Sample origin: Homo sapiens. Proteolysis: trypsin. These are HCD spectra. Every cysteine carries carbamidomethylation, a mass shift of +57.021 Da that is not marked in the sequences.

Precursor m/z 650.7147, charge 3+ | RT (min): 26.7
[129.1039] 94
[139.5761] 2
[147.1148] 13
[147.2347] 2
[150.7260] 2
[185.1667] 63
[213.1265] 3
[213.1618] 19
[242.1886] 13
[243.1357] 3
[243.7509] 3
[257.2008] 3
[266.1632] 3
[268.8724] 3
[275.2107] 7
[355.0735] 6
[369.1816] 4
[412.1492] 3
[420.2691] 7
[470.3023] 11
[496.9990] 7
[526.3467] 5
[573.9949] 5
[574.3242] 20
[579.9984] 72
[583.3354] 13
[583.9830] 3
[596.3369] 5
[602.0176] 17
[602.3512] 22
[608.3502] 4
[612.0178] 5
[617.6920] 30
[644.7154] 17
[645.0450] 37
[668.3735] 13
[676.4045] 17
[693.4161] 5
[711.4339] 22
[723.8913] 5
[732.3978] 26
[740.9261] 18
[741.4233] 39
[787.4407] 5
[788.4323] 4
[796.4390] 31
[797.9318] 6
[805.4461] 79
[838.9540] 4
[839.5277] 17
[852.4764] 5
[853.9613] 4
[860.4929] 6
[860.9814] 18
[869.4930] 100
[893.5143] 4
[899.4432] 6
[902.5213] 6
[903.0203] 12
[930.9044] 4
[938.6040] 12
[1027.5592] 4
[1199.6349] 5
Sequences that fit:
1. VLKEEGNELVKKGNHKK: 0.99
PTMs: none
Elemental formula: C85H148N26O26
Monoisotopic mass: 1949.1058 Da
Error: +8.4 ppm
Explained intensity: 74%
Cleavages seen: 12 of 16
Observed mass: 1949.122 Da
Marked peaks: 147.1148 = y1, 275.2107 = y2, 583.3354 = y5, 711.4339 = y6, 839.5277 = y7, 420.2691 = y7^2+, 938.6040 = y8, 526.3467 = y9^2+, 676.4045 = y12^2+, 740.9261 = y13^2+, 805.4461 = y14^2+, 869.4930 = y15^2+, 579.9984 = y15^3+, 617.6920 = y16^3+, 213.1618 = b2, 470.3023 = b4, 902.5213 = b16^2+, 129.1039 = y1-18, 257.2008 = y2-18, 796.4390 = y14-18^2+, 860.4929 = y15-18^2+, 860.9814 = y15-17^2+, 893.5143 = b16-18^2+, 185.1667 = a2, 644.7154 = parent-18^3+, 645.0450 = parent-17^3+, 242.1886 = internal LK, 243.1357 = internal EL, 266.1632 = internal HK